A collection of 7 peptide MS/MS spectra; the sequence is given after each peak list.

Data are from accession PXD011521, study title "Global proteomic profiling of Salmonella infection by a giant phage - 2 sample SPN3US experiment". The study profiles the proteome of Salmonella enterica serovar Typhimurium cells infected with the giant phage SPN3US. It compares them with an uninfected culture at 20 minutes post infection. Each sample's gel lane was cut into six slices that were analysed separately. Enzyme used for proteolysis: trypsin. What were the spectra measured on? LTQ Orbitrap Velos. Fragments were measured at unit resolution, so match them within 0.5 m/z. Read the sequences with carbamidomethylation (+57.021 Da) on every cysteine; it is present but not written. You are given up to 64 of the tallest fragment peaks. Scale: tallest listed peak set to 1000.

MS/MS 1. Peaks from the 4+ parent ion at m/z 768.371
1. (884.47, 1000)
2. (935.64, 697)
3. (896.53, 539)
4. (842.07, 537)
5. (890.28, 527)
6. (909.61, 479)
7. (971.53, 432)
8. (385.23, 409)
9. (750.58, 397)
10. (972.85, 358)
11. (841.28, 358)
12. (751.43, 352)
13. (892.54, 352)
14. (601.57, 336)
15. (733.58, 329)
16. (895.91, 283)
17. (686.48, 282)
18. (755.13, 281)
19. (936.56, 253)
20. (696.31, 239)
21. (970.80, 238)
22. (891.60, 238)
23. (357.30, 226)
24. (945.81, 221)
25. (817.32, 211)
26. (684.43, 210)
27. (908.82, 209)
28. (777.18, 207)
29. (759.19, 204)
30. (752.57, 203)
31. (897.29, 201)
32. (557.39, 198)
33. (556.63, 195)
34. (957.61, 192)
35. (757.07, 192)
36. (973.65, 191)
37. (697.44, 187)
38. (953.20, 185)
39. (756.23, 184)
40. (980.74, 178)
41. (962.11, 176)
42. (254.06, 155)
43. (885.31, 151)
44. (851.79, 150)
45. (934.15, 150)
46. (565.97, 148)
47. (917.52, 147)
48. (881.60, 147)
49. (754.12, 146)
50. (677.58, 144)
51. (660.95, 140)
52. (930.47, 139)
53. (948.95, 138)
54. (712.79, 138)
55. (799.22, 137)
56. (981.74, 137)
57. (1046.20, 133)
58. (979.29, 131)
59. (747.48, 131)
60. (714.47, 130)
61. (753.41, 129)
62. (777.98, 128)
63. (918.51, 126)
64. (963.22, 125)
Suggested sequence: VTAIPSDFVTVASTESCPFAIMANEEKR
How sure: 0.90
Not ruled out: none
Share of listed intensity explained: 21%
Fragment assignments:
254.06: b3-18
385.23: b4
684.43: b7
686.48: b14-18^2
733.58: y12^2
841.28: y14^2
896.53: y24^3
930.47: b9
935.64: y16^2
970.80: y17^2

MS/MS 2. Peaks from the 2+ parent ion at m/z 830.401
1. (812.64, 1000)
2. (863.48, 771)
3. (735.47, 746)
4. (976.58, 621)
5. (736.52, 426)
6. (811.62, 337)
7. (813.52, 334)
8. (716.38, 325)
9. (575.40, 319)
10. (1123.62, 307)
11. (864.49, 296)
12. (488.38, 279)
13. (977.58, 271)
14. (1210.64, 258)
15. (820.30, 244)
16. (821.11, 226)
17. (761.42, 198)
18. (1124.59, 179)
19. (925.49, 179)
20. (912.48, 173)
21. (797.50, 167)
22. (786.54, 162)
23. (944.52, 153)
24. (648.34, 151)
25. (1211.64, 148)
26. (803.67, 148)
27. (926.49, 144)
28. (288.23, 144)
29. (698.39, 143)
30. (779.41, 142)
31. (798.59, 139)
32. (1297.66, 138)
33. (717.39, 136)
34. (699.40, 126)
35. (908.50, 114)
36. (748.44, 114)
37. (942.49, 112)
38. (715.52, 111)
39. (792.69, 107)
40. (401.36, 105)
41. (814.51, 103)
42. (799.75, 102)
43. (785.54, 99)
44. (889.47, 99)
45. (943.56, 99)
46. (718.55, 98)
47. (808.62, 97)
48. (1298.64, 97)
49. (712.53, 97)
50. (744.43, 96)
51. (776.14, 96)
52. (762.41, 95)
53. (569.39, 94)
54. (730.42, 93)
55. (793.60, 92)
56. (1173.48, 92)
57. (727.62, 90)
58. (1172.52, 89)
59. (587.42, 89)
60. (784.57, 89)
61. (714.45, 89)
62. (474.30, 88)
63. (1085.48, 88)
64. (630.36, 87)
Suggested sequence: STSSSSFLQCSSIIR
How sure: 0.99
Not ruled out: none
Share of listed intensity explained: 47%
Fragment assignments:
288.23: y2
401.36: y3
488.38: y4
575.40: y5
735.47: y6
736.52: y6 13C
779.41: b8-18
797.50: b8
863.48: y7
864.49: y7 13C
908.50: b9-17
925.49: b9
976.58: y8
977.58: y8 13C
1085.48: b10
1123.62: y9
1124.59: y9 13C
1172.52: b11
1210.64: y10
1211.64: y10 13C
1297.66: y11
1298.64: y11 13C

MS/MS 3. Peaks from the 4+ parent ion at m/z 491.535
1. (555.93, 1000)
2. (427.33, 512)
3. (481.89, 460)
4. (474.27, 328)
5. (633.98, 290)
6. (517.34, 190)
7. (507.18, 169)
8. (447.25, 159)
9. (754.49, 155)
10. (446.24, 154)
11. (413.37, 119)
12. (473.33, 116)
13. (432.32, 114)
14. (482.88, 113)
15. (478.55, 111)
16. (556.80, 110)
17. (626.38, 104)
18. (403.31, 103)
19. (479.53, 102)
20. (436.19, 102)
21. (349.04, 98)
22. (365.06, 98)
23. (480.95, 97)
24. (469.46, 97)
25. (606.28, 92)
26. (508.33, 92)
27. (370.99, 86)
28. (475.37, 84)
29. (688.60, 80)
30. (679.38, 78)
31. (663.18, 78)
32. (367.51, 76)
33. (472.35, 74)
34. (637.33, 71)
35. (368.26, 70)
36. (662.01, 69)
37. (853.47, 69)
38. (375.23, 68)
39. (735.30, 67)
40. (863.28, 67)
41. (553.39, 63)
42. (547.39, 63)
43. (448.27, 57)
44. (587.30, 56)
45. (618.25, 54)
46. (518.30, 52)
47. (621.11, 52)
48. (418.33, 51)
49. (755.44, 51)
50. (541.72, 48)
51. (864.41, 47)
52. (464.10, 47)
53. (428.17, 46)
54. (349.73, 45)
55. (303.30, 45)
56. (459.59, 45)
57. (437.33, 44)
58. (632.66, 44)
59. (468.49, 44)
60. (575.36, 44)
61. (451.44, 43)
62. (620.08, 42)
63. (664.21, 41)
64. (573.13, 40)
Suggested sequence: KVVADIAGVPAQINIAEVR
How sure: 0.99
Not ruled out: none
Share of listed intensity explained: 42%
Fragment assignments:
403.31: y3
427.33: b9^2
474.27: y4
475.37: y4 13C
507.18: y9^2
555.93: y10^2
575.36: b12^2
587.30: y5
626.38: b6
633.98: y12^2
679.38: b7-18
754.49: b8
755.44: b8 13C
853.47: b9

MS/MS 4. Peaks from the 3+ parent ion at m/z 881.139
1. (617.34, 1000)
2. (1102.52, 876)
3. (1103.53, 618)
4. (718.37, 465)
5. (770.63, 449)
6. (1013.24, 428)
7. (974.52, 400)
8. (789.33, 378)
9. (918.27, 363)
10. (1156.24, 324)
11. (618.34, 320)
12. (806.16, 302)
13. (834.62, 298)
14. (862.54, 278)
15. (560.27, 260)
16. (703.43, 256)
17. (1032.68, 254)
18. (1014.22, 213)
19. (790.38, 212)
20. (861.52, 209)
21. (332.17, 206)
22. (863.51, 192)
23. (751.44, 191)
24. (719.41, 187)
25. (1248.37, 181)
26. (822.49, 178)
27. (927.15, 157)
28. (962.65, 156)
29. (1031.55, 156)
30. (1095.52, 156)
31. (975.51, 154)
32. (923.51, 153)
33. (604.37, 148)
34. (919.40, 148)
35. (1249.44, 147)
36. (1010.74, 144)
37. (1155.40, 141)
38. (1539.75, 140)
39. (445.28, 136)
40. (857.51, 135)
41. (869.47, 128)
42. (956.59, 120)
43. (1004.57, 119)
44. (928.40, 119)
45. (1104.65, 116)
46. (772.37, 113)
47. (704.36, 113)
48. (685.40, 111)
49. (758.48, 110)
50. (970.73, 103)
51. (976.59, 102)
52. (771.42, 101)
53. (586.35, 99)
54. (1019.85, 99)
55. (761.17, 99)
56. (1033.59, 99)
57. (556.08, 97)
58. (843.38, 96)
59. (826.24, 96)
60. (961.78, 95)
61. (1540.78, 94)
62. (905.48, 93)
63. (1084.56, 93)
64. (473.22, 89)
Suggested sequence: M[Oxidation]ETLIVSALQPVIQALEATGDINAK
How sure: 0.99
Not ruled out: none
Share of listed intensity explained: 67%
Fragment assignments:
332.17: y3
445.28: y4
473.22: b4-18
560.27: y5
586.35: b5-18
604.37: b5
617.34: y6
618.34: y6 13C
685.40: b6-18
703.43: b6
704.36: b6 13C
718.37: y7
719.41: y7 13C
770.63: y15^2 or b14^2
772.37: b7-18 or y8-17
789.33: y8
806.16: b15^2
834.62: y16^2
843.38: b8-18
861.52: b8
862.54: b16^2
918.27: b17-18^2 or y9
927.15: b17^2
956.59: b9-18
962.65: b18^2
974.52: b9
975.51: b9 13C
1013.24: b19^2
1019.85: y20^2
1031.55: y10
1032.68: b20-18^2
1084.56: b10-18 or y11-18
1102.52: y11 or b10
1248.37: b24^2
1539.75: y15 or b14

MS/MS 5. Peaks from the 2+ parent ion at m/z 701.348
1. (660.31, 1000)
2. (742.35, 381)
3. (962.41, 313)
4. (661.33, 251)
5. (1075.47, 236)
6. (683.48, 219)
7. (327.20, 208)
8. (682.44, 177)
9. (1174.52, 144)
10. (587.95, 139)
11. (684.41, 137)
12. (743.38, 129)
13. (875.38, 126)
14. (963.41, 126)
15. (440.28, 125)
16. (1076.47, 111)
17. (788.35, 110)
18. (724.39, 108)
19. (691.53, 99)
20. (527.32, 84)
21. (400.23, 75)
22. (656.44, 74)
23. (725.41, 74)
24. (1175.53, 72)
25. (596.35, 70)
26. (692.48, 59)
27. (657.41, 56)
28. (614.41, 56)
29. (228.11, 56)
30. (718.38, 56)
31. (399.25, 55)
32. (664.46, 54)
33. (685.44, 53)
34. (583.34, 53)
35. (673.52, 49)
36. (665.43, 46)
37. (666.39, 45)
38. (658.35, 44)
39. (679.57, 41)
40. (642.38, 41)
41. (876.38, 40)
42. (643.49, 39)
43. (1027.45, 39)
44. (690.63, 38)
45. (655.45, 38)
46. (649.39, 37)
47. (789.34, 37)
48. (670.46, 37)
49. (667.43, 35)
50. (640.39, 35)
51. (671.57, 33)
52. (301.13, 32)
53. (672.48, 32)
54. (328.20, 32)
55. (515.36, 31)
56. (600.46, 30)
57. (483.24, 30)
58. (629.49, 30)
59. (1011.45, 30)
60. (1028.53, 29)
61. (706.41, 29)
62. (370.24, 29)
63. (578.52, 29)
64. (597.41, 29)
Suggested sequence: NIVISSQPGTDDR
How sure: 0.99
Not ruled out: none
Share of listed intensity explained: 64%
Fragment assignments:
228.11: b2
327.20: b3
440.28: b4
527.32: b5
587.95: y11^2
596.35: b6-18
614.41: b6
660.31: y6
661.33: y6 13C
724.39: b7-18
742.35: b7
743.38: b7 13C
788.35: y7
789.34: y7 13C
875.38: y8
876.38: y8 13C
962.41: y9
963.41: y9 13C
1075.47: y10
1076.47: y10 13C
1174.52: y11
1175.53: y11 13C

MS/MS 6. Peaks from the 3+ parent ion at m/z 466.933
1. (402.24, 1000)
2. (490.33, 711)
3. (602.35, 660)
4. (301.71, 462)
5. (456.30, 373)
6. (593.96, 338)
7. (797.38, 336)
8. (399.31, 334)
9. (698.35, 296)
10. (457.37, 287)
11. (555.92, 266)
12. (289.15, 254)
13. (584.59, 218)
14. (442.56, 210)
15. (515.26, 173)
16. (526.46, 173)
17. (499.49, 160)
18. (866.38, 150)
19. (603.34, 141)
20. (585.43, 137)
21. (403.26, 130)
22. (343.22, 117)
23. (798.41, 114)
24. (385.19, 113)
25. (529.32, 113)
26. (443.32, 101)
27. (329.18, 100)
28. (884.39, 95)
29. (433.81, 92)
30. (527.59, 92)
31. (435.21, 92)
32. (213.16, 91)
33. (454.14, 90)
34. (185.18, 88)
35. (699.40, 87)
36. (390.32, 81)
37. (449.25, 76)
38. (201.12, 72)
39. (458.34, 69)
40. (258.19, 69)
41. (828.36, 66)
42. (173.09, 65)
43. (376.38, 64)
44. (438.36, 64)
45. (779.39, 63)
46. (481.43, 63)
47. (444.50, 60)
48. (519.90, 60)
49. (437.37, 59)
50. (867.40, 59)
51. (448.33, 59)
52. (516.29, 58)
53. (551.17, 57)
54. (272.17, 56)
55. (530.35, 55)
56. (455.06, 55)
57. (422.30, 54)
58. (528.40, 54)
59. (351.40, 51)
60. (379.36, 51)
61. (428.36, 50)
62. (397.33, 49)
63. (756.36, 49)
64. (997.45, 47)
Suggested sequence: LVALEDGVSLLNR
How sure: 0.99
Not ruled out: none
Share of listed intensity explained: 67%
Fragment assignments:
185.18: a2
213.16: b2
258.19: y4^2
272.17: y2-17
289.15: y2
301.71: y5^2
351.40: y6^2
385.19: y3-17
390.32: b8-18^2
397.33: b4
399.31: b8^2
402.24: y3
403.26: y3 13C
428.36: y8-18^2
433.81: b9-18^2
437.37: y8^2
490.33: b10-18^2
499.49: b10^2
515.26: y4
516.29: y4 13C
526.46: b5
555.92: b11^2
593.96: y11^2
602.35: y5
603.34: y5 13C
698.35: b7
699.40: b7 13C
779.39: b8-18
797.38: b8
798.41: b8 13C
884.39: b9
997.45: b10

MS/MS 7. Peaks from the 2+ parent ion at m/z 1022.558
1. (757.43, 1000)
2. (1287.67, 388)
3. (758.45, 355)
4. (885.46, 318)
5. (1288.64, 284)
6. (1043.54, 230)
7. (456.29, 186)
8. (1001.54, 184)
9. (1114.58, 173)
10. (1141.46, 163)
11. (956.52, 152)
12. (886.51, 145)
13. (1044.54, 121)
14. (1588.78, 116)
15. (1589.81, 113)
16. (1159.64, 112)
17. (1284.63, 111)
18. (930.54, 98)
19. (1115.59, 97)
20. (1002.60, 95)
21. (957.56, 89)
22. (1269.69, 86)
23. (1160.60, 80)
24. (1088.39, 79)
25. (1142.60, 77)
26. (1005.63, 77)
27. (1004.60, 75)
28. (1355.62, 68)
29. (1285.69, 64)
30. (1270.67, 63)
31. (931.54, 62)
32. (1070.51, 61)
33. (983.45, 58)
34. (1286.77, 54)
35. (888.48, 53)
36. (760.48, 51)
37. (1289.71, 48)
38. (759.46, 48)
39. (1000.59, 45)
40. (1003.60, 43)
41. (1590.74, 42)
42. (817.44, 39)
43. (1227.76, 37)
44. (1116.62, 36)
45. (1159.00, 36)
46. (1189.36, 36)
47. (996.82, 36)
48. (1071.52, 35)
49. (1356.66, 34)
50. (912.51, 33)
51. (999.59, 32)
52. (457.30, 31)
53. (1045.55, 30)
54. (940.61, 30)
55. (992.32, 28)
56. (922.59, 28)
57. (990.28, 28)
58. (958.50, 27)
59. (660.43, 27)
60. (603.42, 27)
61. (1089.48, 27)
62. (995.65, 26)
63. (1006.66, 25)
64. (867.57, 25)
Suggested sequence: IFSDLLAGLASAQPGFPLAR
How sure: 0.99
Not ruled out: none
Share of listed intensity explained: 82%
Fragment assignments:
456.29: y4
457.30: y4 13C
603.42: y5
660.43: y6
757.43: y7
758.45: y7 13C
760.48: b7
817.44: b8
885.46: y8
886.51: y8 13C
912.51: b9-18
930.54: b9
931.54: b9 13C
956.52: y9
957.56: y9 13C
983.45: b10-18
1001.54: b10
1002.60: b10 13C
1043.54: y10
1044.54: y10 13C
1070.51: b11-18
1071.52: b11-18 13C
1114.58: y11
1115.59: y11 13C
1141.46: b12-18
1142.60: b12-18 13C
1159.64: b12
1160.60: b12 13C
1227.76: y12
1269.69: b13-18
1284.63: y13
1285.69: y13 13C
1287.67: b13
1288.64: b13 13C
1588.78: b16
1589.81: b16 13C